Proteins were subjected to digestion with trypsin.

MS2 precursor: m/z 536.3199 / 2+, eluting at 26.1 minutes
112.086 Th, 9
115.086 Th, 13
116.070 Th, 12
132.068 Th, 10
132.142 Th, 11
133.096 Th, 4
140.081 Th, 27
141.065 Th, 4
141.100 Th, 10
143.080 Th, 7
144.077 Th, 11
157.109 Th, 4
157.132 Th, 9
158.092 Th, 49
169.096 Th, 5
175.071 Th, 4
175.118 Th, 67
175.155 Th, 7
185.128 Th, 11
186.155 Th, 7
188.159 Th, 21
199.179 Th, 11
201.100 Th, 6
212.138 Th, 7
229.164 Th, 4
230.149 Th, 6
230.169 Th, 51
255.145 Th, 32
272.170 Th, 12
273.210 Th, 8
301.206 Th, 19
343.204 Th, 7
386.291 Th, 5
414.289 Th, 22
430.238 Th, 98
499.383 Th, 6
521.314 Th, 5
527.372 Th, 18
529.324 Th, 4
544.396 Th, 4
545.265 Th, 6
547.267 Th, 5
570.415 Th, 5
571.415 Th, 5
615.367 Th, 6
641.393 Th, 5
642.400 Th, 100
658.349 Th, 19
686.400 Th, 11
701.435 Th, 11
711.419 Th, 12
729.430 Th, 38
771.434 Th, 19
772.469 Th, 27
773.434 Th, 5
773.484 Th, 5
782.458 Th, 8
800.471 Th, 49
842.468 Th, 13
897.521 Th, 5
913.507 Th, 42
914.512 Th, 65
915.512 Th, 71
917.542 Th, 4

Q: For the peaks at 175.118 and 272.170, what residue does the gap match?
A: Gap: 97.052 | Match: proline (P) | Residue mass: 97.053

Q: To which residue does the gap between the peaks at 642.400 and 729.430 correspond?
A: The gap equals 87.030 and corresponds to serine (S), which has a residue mass of 87.032.

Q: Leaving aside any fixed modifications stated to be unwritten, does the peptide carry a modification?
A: Yep: a TMT 6/10/11-plex tag on the N-terminus.

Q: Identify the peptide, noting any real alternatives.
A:
1. (tmt)-ALLDSAPR (high)

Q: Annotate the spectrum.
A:
112.086,imm(R-NH3)
141.100,int. AP-CO
157.109,y1-H2O
158.092,y1-NH3
169.096,int. AP
175.118,y1
230.169,tag ion
255.145,y2-NH3
272.170,y2
273.210,a1
301.206,b1
343.204,y3
386.291,a2
414.289,b2
430.238,y4
499.383,a3
527.372,b3
545.265,y5
642.400,b4
658.349,y6
701.435,a5
711.419,b5-H2O
729.430,b5
771.434,y7
772.469,a6
782.458,b6-H2O
800.471,b6
897.521,b7

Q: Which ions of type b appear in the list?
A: b1, b2, b3, b4, b5, b6 and b7.

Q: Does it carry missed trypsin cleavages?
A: No.

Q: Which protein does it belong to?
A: Uncharacterized protein (HaLaN_28471, A0A6A0AAJ3, Haematococcus lacustris), residues 239 to 246.

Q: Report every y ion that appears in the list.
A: y1, y2, y3, y4, y5, y6 and y7.